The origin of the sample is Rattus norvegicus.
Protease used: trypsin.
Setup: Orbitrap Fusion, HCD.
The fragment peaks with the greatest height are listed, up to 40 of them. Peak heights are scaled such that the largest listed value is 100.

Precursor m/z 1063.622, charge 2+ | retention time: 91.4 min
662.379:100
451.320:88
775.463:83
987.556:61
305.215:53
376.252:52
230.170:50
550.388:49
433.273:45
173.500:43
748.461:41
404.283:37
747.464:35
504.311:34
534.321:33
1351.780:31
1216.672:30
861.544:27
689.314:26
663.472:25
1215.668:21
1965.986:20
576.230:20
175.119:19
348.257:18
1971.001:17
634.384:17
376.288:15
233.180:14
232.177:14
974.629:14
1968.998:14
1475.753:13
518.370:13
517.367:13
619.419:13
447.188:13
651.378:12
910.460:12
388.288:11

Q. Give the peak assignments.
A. 451.320: y1 +K[TMTpro] | 550.388: y2 +V | 663.472: y3 +I | 1351.780: y9 | 433.273: b1 +[TMTpro]-Q | 534.321: b2 +T | 662.379: b3 +Q | 775.463: b4 +I | 634.384: a3 | 747.464: a4 | 447.188: internal-PDYA | 576.230: internal-PDYAE | 689.314: internal-PDYAEL | 305.215: whole tag

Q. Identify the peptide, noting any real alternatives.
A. [TMTpro]-QTQIPDYAELIVK[TMTpro] - 99%

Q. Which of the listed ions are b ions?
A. b1, b2, b3 and b4.

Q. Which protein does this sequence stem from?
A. Neurofibromin (Nf1, P97526), residues 2702 to 2714.

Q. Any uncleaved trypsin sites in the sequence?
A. Count: 0.